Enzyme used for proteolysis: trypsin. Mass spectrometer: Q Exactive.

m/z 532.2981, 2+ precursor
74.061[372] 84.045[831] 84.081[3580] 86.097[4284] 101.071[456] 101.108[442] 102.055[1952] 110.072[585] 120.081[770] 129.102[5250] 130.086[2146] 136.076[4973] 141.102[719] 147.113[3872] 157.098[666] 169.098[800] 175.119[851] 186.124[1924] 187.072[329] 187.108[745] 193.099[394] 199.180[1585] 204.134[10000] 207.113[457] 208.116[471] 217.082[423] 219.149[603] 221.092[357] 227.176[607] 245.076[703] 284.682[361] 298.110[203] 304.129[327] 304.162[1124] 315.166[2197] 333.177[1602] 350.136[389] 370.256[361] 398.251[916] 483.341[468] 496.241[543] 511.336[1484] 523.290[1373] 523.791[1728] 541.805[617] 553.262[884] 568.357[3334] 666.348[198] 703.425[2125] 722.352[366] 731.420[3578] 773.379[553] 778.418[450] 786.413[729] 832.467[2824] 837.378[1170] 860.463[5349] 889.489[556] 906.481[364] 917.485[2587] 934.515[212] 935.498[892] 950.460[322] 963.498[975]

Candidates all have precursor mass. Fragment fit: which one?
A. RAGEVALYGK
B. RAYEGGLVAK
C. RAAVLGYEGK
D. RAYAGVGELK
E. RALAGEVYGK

Option C: RAAVLGYEGK.

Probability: 99%
Peak labels:
ion	m/z
y2	204.134
b8	860.463
y1-H2O	129.102
Imm-Y	136.076
Imm-L/I	86.097
y1	147.113
Imm-K-NH3	84.081
b7	731.420
b6	568.357
a8	832.467
b9	917.485
y3-H2O	315.166
y1-NH3	130.086
a7	703.425
Imm-E	102.055
y2-H2O	186.124
p-NH3^2	523.791
y3	333.177
b5	511.336
p-H2O^2	523.290
b4	398.251
y5	553.262
Imm-E-H2O	84.045
y2-NH3	187.108
a9	889.489
y4	496.241
a5	483.341
Imm-K	101.108
int(GY-CO)	193.099
int(GYE)	350.136
a4	370.256
b6^2	284.682
int(GY)	221.092
int(EG)	187.072
y6	666.348